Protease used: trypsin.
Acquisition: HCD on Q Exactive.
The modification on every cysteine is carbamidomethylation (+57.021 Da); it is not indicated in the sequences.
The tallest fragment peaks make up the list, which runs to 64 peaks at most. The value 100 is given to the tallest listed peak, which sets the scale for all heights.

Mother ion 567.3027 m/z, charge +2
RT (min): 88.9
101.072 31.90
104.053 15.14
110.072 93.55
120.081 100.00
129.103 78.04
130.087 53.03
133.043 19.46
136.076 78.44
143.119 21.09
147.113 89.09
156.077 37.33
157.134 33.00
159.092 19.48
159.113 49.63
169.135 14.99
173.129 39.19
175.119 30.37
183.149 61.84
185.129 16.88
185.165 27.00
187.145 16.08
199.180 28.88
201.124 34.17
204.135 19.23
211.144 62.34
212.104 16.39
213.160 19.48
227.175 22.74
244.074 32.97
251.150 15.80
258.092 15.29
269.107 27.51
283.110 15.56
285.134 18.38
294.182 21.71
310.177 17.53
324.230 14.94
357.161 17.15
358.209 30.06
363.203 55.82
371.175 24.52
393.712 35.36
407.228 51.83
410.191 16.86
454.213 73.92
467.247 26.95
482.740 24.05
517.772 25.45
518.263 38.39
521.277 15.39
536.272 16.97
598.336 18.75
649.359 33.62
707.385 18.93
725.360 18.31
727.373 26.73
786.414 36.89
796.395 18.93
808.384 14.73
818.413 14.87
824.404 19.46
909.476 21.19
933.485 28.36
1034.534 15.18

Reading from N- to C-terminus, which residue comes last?
Lysine [K].

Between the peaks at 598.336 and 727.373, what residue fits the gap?
That is a gap of 129.037, so it matches glutamate (E) (residue mass 129.043).

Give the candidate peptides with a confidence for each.
VTFHIEPYK
How sure: 99%

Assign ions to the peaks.
110.072 immonium H, 120.081 immonium F, 129.103 y1-18, 130.087 y1-17, 136.076 immonium Y, 147.113 y1, 173.129 a2, 201.124 b2, 251.150 int(HI), 285.134 int(FH), 310.177 y2, 393.712 y6^2, 407.228 y3, 467.247 y7^2, 517.772 y8^2, 518.263 y4-18, 536.272 y4, 598.336 b5, 649.359 y5, 727.373 b6, 786.414 y6, 933.485 y7, 1034.534 y8